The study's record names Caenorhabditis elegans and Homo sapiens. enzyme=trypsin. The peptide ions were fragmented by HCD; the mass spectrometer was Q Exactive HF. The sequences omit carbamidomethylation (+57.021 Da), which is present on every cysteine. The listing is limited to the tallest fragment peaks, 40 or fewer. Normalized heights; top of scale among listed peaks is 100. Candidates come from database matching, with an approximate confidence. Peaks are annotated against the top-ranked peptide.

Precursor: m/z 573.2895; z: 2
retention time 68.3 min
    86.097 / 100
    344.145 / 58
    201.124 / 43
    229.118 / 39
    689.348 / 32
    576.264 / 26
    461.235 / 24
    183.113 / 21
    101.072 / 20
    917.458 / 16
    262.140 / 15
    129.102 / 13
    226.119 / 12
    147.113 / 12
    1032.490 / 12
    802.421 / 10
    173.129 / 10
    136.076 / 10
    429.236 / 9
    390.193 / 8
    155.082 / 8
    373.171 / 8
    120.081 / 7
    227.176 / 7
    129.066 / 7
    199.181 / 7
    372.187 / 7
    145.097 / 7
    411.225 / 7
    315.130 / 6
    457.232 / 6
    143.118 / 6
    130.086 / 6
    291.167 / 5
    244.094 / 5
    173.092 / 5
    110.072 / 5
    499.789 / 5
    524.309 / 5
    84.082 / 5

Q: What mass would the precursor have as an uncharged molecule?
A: The value is 1144.564 Da, the product of (m/z − 1.00728) and 2.

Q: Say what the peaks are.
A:
* 86.097 = imm(L/I)
* 344.145 = b3+
* 201.124 = a2+
* 229.118 = b2+
* 689.348 = y6+
* 576.264 = y5+
* 461.235 = y4+
* 101.072 = imm(Q)
* 917.458 = y8+
* 262.140 = y2+
* 129.102 = y1-H2O+
* 147.113 = y1+
* 1032.490 = y9+
* 429.236 = a4+
* 373.171 = y3-NH3+
* 227.176 = internal-II
* 199.181 = internal-II-CO
* 372.187 = y3-H2O+
* 315.130 = internal-DAQ
* 457.232 = b4+
* 130.086 = y1-NH3+
* 244.094 = internal-QD
* 84.082 = imm(K-NH3)

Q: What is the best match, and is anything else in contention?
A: LDDIIDAQDK
Certainty: 99%
Could also be: none

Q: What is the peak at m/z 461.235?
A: Ion: y4+. m/z: 461.235. Corresponds to the last 4 residues (AQDK), charge 1+.

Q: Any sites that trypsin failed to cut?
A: None.

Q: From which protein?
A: Laminin-like protein lam-2 (lam-2, Q18823, Caenorhabditis elegans), residues 1419 to 1428.